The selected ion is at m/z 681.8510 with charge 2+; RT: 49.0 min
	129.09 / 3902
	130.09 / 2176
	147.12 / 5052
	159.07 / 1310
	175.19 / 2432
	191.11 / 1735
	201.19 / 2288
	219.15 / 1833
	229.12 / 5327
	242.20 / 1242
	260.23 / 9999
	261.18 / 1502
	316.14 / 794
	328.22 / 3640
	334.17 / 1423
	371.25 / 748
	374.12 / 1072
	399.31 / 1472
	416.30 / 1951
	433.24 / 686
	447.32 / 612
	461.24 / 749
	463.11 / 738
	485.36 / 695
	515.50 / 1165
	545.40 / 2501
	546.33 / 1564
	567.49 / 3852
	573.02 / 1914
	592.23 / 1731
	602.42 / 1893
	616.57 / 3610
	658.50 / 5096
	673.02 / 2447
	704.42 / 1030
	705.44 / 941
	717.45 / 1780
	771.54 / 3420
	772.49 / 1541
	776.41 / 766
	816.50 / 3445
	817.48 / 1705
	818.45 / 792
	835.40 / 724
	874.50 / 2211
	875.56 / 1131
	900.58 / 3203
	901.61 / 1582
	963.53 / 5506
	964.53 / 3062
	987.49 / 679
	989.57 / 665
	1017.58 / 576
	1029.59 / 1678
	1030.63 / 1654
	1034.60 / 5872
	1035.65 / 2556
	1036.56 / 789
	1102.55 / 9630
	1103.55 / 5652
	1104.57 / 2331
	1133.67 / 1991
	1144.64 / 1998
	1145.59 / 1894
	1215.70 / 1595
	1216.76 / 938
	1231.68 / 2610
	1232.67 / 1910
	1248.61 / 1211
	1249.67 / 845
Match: MSDEEILEKLR
P(correct): 99%
Competing matches: none in contention
PTMs: none
Molecular formula: C57H99N15O21S
Monoisotopic mass: 1361.6861 Da
Explained intensity: 32%
Cleavages seen: 9 of 10
From protein: Serine/threonine-protein kinase PAK 1 (PAK1, Q13153)
Order not fixed by the main ion series: K9-L10
What each peak is: 175.19 y1, 416.30 y3, 545.40 y4, 658.50 y5, 771.54 y6, 900.58 y7, 1029.59 y8, 515.50 y8++, 1144.64 y9, 573.02 y9++, 1231.68 y10, 616.57 y10++, 219.15 b2, 334.17 b3, 463.11 b4, 592.23 b5, 399.31 y3-NH3, 201.19 b2-H2O, 316.14 b3-H2O, 191.11 a2, 673.02 prec-H2O++, 772.49 y6 iso1, 901.61 y7 iso1, 1232.67 y10 iso1

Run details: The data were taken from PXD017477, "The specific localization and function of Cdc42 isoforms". The specimen is from Homo sapiens. The sample: strain: HEK; material: cell lysate; extract: GFP-Trap immunoprecipitation, on-bead trypsin/LysC digest; time: 2 days after transfection. Protease used: trypsin. Data were collected with HCD fragmentation on Orbitrap Fusion. Expect fragment mass errors of up to 0.5 m/z.